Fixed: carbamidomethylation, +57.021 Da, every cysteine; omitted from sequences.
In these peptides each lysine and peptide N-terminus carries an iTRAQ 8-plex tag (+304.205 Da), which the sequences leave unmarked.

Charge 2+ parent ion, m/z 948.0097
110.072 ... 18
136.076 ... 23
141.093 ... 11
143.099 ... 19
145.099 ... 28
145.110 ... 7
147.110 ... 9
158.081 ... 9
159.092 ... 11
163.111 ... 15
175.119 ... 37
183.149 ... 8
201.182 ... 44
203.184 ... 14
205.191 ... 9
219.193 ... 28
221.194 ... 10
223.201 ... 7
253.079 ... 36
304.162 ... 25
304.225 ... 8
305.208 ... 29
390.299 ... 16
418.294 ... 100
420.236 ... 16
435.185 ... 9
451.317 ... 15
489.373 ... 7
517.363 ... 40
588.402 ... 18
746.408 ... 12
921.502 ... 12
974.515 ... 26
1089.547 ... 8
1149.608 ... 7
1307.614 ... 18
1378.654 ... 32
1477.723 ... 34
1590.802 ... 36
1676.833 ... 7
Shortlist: {"LVASMDVELTVEER": "99%"}
Modifications: only the fixed ones; Precursor error: +1.3 ppm; Share of listed intensity explained: 48%; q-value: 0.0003
Ions assigned:
175.119,y1+
304.162,y2+
390.299,a1+
418.294,b1+
489.373,a2+
517.363,b2+
588.402,b3+
746.408,y6+
921.502,b6+
974.515,y8+
1089.547,y9+
1149.608,b8+
1307.614,y11+
1378.654,y12+
1477.723,y13+

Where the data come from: The origin of the sample is Penaeus vannamei. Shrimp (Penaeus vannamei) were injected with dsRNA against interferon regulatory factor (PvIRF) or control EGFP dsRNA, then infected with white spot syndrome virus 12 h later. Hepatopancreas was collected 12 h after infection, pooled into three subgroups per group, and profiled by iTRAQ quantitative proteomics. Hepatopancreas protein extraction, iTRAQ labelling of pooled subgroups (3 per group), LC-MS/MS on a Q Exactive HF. The peptides come from proteins digested with trypsin. Instrument for these spectra: Q Exactive HF.